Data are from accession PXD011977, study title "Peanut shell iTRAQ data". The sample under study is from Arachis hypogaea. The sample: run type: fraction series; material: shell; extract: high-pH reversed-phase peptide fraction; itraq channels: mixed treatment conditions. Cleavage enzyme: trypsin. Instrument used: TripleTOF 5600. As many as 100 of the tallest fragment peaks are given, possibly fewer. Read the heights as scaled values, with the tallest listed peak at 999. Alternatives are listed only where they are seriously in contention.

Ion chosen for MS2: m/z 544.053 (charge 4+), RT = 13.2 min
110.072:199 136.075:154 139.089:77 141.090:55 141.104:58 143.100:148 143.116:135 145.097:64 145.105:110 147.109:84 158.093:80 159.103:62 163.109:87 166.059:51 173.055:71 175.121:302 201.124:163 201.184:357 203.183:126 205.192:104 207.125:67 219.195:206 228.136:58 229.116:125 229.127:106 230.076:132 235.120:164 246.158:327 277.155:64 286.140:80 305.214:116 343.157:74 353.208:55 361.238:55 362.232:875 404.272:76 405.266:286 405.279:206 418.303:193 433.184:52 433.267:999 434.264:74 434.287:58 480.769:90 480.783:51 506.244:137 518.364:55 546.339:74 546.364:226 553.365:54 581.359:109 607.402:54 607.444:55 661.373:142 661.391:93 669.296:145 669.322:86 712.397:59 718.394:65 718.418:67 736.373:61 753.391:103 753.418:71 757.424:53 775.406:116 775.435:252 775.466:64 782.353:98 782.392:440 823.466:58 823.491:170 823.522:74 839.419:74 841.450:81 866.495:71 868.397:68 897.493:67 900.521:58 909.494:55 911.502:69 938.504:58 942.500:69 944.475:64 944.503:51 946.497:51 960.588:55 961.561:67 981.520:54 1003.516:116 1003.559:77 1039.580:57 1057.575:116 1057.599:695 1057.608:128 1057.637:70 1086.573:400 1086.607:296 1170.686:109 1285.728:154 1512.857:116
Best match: [+304.2054]-GALDGGLDIPHSEK[+304.2054]R (99%)
Modified residues: an iTRAQ 8-plex tag on the N-terminus and an iTRAQ 8-plex tag on K14
Chemical formula: C80[13C]14H157N27[15N]2O29
Calculated mass: 2172.2112 Da
Matched intensity: 40%
Cleavages seen: 14 of 14
Order taken from the database: none
Ion assignments:
- 110.07: imm. H
- 158.09: y1-NH3
- 175.12: y1
- 228.14: internal-GGL
- 230.08: internal-DGG
- 246.16: y3+++
- 286.14: internal-LDG
- 305.21: tag ion
- 343.16: internal-LDGG
- 353.21: y6+++
- 362.23: b1
- 405.28: a2
- 433.27: b2
- 434.26: b2 isotope
- 480.78: y5++
- 518.36: a3
- 546.36: b3
- 607.40: y2
- 661.39: b4
- 718.39: b5
- 757.42: b6-H2O
- 775.44: b6
- 823.49: y4
- 897.49: y14-H2O++
- 960.59: y5
- 1003.52: b8
- 1039.58: y6-H2O
- 1057.61: y6
- 1170.69: y7
- 1285.73: y8
- 1512.86: y11